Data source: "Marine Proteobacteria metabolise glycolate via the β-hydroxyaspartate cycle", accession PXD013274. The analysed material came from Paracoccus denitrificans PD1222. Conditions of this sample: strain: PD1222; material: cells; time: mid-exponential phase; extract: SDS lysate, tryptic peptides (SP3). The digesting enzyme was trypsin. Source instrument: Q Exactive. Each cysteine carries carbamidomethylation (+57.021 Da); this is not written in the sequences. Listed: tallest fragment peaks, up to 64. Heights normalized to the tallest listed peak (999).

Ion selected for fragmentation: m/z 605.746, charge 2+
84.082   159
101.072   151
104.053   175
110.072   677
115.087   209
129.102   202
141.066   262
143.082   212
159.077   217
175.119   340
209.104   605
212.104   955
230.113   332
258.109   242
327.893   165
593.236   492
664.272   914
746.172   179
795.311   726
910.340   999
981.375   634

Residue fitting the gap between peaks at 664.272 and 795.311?
Observed difference: 131.039. Matching residue: methionine (M). Residue mass: 131.040.

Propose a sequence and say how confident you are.
GTAADMAECER (confidence 99%)

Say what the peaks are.
104.05 → immonium M
115.09 → internal AA-CO
141.07 → b2-H2O
143.08 → internal AA
159.08 → b2
175.12 → y1
212.10 → b3-H2O
230.11 → b3
258.11 → internal AAD
593.24 → y4
664.27 → y5
795.31 → y6
910.34 → y7
981.38 → y8

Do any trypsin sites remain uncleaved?
No, none.

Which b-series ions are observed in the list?
b2 and b3.

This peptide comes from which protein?
ATPases involved in chromosome partitioning-like protein (Pden_0845, A1B0B3), residues 217 to 227.